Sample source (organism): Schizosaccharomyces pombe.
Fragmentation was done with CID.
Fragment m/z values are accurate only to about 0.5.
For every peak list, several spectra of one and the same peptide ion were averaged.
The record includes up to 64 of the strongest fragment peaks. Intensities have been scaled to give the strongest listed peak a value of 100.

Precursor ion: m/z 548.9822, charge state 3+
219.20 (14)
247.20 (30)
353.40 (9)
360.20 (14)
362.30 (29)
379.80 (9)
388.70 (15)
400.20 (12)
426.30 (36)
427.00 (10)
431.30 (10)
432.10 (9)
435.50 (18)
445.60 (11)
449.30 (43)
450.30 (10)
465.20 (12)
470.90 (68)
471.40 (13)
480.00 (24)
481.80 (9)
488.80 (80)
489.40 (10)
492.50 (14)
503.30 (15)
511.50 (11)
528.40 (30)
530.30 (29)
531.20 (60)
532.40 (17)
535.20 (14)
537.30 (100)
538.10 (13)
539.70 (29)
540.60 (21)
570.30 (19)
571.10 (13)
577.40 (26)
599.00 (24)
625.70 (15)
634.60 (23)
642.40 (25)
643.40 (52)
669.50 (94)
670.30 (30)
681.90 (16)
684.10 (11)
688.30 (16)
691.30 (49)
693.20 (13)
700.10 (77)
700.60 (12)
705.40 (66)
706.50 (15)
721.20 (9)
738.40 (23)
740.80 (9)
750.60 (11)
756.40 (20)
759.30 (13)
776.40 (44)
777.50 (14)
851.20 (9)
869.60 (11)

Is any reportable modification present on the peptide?
No, none.

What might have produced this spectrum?
1. VFLPLVSIAQQSTNK [very high]

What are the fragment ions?
- 362.30: y3
- 449.30: y4
- 577.40: y5
- 705.40: y6
- 353.40: y6++
- 776.40: y7
- 388.70: y7++
- 488.80: y9++
- 643.40: y12++
- 700.10: y13++
- 247.20: b2
- 360.20: b3
- 669.50: b6
- 869.60: b8
- 435.50: b8++
- 470.90: b9++
- 599.00: b11++
- 642.40: b12++
- 693.20: b13++
- 431.30: y4-H2O
- 426.30: b8-H2O++
- 219.20: a2
- 450.30: y4 isotope
- 706.50: y6 isotope
- 777.50: y7 isotope

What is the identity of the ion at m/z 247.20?
m/z 247.20 corresponds to b2, i.e. the first 2 residues (VF), charge 1+.